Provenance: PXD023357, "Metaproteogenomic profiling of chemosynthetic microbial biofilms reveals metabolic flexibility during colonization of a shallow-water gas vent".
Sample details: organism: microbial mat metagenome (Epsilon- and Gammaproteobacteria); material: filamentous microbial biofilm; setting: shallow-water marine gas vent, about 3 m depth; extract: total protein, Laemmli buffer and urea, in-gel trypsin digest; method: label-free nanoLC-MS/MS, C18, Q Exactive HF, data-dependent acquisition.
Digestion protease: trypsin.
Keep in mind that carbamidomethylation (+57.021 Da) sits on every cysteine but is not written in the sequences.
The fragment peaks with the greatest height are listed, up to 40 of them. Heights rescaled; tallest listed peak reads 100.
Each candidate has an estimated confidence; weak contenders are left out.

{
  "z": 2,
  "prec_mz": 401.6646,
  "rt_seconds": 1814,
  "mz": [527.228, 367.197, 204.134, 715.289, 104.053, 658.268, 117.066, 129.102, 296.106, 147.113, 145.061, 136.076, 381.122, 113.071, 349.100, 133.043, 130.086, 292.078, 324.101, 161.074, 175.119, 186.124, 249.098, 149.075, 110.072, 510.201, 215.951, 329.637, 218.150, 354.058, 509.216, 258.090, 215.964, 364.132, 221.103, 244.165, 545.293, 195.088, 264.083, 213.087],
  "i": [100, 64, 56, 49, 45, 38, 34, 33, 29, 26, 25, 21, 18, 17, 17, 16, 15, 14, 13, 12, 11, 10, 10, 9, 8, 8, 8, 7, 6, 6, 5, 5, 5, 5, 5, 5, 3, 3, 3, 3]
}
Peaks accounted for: 147.113 (y1) | 204.134 (y2) | 367.197 (y3) | 527.228 (y4) | 658.268 (y5) | 329.637 (y5++) | 715.289 (y6) | 145.061 (b2) | 129.102 (y1-H2O) | 130.086 (y1-NH3) | 186.124 (y2-H2O) | 509.216 (y4-H2O) | 510.201 (y4-NH3) | 258.090 (b3-H2O) | 117.066 (a2) | 264.083 (int. MC-CO) | 292.078 (int. MC) | 296.106 (int. CY-CO) | 324.101 (int. CY) | 349.100 (int. GMC) | 381.122 (int. CYG) | 104.053 (M immonium) | 133.043 (C(cam) immonium) | 136.076 (Y immonium)
Rank 1: SGMCYGK 99%
Modified residues: only the fixed ones | Explained intensity: 85% | Backbone bonds with an ion: 6 of 6 | Measured neutral mass: 801.315 Da